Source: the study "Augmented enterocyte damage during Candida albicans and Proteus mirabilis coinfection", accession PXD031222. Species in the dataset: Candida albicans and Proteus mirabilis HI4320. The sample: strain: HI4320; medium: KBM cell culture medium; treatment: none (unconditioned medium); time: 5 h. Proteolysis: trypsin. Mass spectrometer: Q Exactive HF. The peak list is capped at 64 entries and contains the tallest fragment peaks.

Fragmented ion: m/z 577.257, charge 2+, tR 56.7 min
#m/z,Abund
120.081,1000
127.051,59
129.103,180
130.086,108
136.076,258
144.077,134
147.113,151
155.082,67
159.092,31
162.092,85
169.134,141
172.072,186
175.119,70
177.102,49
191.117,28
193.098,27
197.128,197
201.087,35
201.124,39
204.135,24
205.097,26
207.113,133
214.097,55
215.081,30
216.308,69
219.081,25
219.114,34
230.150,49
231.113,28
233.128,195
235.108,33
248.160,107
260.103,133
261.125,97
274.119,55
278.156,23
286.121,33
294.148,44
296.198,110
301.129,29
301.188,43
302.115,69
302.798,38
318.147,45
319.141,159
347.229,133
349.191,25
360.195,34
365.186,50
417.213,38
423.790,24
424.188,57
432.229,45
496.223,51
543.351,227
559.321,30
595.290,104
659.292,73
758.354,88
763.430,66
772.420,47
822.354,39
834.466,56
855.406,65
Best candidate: FSPYYMAM(+15.99)K
Estimated confidence: 80%
Next best: FSPYYM(+15.99)AMK, probability 15%
Positional isomers that this scan does not fully resolve.
Identified fragments under the best match: imm(F) = 120.081 | y1-H2O = 129.103 | y1-NH3 = 130.086 | imm(Y) = 136.076 | y1 = 147.113 | a2 = 207.113 | y2-CH4SO = 230.150 | b2 = 235.108 | y2 = 294.148 | y3-CH4SO = 301.188 | y3 = 365.186 | PYY internal = 424.188 | y4-CH4SO = 432.229 | y4 = 496.223 | y5-CH4SO = 595.290 | y5 = 659.292 | y6-CH4SO = 758.354 | y6 = 822.354 | y7-CH4SO = 855.406